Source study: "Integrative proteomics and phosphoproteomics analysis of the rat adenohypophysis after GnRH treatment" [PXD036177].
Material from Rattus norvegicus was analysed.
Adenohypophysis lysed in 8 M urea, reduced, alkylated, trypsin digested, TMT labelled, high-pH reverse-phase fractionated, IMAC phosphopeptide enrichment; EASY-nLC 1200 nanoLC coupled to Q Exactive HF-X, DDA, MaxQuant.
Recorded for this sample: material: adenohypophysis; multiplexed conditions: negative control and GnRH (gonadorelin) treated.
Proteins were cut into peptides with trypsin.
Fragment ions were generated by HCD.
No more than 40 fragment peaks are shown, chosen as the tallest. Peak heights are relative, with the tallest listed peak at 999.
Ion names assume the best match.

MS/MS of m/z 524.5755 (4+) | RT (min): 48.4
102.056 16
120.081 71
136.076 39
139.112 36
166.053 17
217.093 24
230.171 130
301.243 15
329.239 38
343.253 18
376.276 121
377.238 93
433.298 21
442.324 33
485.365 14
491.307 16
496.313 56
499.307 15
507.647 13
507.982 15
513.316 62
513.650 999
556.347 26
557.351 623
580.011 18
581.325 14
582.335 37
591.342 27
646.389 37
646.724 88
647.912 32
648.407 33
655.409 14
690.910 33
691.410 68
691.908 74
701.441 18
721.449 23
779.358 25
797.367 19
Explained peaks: no ion series assigned
Assignment: no confident match